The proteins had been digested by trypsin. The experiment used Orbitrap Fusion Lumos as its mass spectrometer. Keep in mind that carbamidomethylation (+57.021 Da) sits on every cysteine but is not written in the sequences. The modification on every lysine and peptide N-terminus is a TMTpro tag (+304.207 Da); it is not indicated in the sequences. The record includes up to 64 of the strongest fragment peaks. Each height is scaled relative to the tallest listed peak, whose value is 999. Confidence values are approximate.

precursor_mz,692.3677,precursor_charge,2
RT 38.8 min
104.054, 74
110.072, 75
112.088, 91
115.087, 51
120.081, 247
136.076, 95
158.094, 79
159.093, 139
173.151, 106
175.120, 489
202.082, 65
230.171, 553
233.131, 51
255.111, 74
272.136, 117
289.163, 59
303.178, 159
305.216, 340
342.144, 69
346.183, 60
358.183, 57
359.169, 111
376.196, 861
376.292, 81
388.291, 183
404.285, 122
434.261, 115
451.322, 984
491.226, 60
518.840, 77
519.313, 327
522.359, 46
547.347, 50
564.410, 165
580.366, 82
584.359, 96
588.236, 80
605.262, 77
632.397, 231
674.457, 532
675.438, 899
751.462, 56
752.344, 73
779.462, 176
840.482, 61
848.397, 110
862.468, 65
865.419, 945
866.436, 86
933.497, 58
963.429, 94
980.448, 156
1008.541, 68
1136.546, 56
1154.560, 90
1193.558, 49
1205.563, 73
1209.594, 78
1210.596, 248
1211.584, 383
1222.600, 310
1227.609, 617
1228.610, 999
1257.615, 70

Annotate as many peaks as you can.
ion	m/z
y1	175.120
y2	289.163
y3	376.196
y4	491.226
y5	605.262
y6	752.344
y7	865.419
y8	980.448
b1	404.285
b2	519.313
b3	632.397
b4	779.462
b6	1008.541
y1-17	158.094
y2-17	272.136
y3-18	358.183
y3-17	359.169
y5-17	588.236
y7-17	848.397
y8-17	963.429
a1	376.292
imm R-17	112.088
imm F	120.081
whole tag	305.216

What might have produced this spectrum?
VDLFNDSNR
Estimated confidence: 99%

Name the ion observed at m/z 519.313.
What appears at m/z 519.313 is b2, namely the first 2 residues (VD), charge 1+.